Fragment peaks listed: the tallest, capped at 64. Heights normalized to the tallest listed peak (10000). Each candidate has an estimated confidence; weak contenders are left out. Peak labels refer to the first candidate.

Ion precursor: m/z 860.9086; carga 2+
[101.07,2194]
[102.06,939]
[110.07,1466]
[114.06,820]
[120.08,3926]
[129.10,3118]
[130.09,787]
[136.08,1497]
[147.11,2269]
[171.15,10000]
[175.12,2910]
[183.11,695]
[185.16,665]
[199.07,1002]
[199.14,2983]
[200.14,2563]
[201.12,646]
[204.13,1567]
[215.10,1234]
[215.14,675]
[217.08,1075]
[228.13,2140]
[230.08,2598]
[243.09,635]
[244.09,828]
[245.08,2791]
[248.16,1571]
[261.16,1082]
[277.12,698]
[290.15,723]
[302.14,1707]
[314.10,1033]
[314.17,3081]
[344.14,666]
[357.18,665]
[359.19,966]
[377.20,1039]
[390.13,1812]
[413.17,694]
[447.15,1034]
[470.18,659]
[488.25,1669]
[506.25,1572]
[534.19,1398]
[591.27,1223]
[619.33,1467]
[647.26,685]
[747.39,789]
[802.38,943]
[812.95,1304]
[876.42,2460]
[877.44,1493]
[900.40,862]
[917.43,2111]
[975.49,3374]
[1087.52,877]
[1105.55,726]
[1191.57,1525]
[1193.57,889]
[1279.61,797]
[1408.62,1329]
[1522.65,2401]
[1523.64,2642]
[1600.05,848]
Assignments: 171.15 [a2], 975.49 [y8], 129.10 [y1-H2O], 314.17 [b3], 199.14 [b2], 1523.64 [y13 13C], 876.42 [y7], 1522.65 [y13], 147.11 [y1], 101.07 [Imm-Q], 488.25 [y8++], 506.25 [y4], 248.16 [y2], 1191.57 [y10], 619.33 [y5], 377.20 [y3], 359.19 [y3-H2O], 802.38 [y14-H2O++], 102.06 [Imm-E], 1087.52 [y9-NH3], 747.39 [y6], 130.09 [y1-NH3], 344.14 [VDE internal], 357.18 [VEQ internal]
Hits:
1. VVDESSEVEQIEETK (confidence 0.99)
Modified residues: none | Theoretical neutral mass: 1719.8051 Da | Mass error: -1.4 ppm | Bond coverage: 11 of 14 | Protein: Si:ch211-243g18.2 (si:ch211-243g18.2, F6P9S6) | Species: Danio rerio | Neutral mass: 1719.803 Da

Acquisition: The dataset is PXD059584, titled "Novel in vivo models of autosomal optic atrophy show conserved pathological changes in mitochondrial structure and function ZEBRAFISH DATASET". Biological source: Danio rerio. The sample was digested using trypsin. The experiment used Q Exactive as its mass spectrometer. The software merged each recognised isotope cluster into one peak at charge 1.